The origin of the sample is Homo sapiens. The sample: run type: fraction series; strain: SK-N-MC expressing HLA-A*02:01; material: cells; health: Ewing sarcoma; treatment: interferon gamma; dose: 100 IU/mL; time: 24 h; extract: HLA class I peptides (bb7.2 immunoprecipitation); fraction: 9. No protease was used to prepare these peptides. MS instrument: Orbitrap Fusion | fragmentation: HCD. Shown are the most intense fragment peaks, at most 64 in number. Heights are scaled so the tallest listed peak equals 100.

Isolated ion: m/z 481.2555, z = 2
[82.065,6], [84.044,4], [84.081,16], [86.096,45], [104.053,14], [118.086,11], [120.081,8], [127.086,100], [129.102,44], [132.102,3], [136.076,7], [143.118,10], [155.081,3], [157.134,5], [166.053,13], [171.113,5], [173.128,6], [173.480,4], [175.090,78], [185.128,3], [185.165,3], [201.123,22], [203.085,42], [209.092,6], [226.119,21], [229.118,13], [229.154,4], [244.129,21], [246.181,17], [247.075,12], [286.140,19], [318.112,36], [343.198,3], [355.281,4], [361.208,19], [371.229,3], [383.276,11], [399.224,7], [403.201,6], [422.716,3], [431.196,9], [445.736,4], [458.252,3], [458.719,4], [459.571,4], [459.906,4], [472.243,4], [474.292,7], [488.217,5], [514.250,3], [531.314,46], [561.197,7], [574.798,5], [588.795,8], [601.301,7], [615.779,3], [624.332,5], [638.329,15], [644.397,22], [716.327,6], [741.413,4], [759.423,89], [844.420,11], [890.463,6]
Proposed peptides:
  AMDLGIDKV	99%
PTMs: none
Calculated monoisotopic mass: 960.4950 Da
Error: +1.5 ppm
Intensity explained: 66%
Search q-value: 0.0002
Protein: Small subunit processome component 20 homolog (UTP20, O75691)
Residues: 2655-2663
Species: Homo sapiens
Interpreted peaks: immonium K-NH3 (84.081), immonium L/I (86.096), immonium M (104.053), y(1) (118.086), internal LG-CO (143.118), internal LG (171.113), a(2) (175.090), internal DL-CO (201.123), b(2) (203.085), internal DL (229.118), y(2)-NH3 (229.154), internal DK (244.129), y(2) (246.181), internal MD (247.075), internal DLG (286.140), b(3) (318.112), y(3)-H2O (343.198), y(3) (361.208), internal DLGI (399.224), a(4) (403.201), b(8)++ (422.716), b(4) (431.196), y(8)++ (445.736), y(4) (474.292), b(5) (488.217), y(5) (531.314), b(6) (601.301), y(6) (644.397), b(7) (716.327), y(7)-H2O (741.413), y(7) (759.423), b(8) (844.420), y(8) (890.463)